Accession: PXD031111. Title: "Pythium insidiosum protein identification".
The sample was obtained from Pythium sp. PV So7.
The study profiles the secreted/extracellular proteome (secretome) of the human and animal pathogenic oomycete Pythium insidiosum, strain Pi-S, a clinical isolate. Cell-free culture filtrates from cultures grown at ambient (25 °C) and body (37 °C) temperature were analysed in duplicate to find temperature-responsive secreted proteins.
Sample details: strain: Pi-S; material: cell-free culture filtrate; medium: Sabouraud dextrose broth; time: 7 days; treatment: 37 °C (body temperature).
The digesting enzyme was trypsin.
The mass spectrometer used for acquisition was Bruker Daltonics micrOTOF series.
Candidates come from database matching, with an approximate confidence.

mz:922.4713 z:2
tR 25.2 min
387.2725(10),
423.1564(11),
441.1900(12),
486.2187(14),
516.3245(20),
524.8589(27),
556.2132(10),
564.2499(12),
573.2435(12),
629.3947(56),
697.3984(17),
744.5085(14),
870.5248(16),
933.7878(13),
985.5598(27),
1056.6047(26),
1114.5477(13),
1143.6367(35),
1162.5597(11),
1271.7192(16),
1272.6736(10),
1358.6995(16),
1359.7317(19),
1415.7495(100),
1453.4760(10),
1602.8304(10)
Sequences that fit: {"NGAWGSQSADQIIEVIR": "99%"}
Mods: none
Source protein: glucan endo-1,3-beta-D-glucosidase (P43SY_012118, A0AAD5LTQ3)
Stretches of unproven order: N1-W4, Q11-I12, I13-E14, V15-R17
Fragment ions:
| m/z | ion |
|---|---|
| 387.2725 | y3 |
| 629.3947 | y5 |
| 870.5248 | y7 |
| 985.5598 | y8 |
| 1056.6047 | y9 |
| 1143.6367 | y10 |
| 1271.7192 | y11 |
| 1415.7495 | y13 |
| 486.2187 | b5 |
| 573.2435 | b6 |
| 556.2132 | b6-NH3 |